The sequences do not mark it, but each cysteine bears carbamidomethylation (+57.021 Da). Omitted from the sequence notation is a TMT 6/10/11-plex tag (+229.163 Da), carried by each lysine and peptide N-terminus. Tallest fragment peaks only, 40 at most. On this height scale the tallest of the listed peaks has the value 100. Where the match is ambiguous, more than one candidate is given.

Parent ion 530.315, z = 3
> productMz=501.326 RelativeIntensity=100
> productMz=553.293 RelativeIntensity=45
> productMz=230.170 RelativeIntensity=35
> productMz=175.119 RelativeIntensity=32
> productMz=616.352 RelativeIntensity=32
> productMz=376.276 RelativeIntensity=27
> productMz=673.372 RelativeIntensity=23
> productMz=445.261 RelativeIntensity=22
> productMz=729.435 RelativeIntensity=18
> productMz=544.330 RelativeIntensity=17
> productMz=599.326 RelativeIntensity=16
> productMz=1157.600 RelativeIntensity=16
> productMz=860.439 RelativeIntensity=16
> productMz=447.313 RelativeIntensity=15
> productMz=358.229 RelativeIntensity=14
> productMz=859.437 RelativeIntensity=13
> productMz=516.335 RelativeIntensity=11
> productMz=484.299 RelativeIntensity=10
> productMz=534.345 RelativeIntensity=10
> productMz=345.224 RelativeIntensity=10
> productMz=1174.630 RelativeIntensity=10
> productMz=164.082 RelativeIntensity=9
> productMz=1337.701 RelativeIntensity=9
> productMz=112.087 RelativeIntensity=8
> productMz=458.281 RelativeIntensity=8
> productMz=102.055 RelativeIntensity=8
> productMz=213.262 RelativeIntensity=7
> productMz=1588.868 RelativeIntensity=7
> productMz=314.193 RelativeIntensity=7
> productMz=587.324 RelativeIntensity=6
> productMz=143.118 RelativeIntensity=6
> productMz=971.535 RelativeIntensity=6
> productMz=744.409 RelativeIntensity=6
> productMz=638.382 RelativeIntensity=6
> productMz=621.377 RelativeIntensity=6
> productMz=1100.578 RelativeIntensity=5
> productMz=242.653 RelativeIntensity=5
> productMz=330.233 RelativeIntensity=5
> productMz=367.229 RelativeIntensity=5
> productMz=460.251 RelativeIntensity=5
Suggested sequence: LDIEDREIK - 0.90
Calculated monoisotopic mass: 1587.9238 Da | Matched intensity: 16% | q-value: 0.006 | Protein match: Titin (TTN, Q8WZ42) | Neutral mass: 1587.923 Da
Assigned peaks:
whole tag 230.170
y1 376.276
imm R-NH3 112.087
b2 458.281
imm E 102.055
b6 971.535
b7 1100.578

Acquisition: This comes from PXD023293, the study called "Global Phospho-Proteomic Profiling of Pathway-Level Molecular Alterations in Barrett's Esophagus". The sample material stems from Homo sapiens. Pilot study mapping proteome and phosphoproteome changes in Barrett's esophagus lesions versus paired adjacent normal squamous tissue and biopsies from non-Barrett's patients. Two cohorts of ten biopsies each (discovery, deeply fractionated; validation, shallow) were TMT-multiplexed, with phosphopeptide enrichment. Recorded for this sample: material: esophageal biopsy; multiplexed: Barrett's esophagus, paired adjacent normal and non-Barrett's control biopsies. Proteolysis was carried out with trypsin. The instrument used was Q Exactive HF-X. Note that fragments of known charge are reported as if singly charged.